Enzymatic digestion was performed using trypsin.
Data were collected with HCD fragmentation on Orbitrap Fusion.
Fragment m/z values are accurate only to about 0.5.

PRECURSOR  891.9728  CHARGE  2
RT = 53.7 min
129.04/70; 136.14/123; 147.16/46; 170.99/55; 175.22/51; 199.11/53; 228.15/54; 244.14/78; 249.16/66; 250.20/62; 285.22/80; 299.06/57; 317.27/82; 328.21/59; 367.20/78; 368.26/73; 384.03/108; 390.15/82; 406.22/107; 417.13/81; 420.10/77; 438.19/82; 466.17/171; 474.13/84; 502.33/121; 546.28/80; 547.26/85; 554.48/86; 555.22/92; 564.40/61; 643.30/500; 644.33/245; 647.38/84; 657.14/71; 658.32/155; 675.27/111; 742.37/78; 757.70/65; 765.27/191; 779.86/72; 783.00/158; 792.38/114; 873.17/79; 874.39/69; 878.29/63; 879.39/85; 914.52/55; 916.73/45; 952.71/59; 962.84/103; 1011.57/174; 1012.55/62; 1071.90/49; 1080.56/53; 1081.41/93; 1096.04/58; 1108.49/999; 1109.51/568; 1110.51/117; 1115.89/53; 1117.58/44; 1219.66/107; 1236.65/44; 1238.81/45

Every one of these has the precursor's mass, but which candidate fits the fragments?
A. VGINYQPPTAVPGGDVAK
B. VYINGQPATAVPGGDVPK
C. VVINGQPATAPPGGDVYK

Choice A (VGINYQPPTAVPGGDVAK). The matched b and y ions number 14 for A, 10 for B and 4 for C.

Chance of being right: 0.99
Identified fragments:
Imm-Y: 136.14
y1: 147.16
y3-H2O: 299.06
y3: 317.27
b4-NH3: 367.20
b4: 384.03
y6: 546.28
b5: 547.26
y12^2: 555.22
y7: 643.30
y7 isotope: 644.33
a6: 647.38
b6-H2O: 657.14
b6-NH3: 658.32
b6: 675.27
y8: 742.37
y10: 914.52
y11: 1011.57
y11 isotope: 1012.55
y12: 1108.49
y12 isotope: 1109.51
b12-H2O or y13-NH3: 1219.66
y13: 1236.65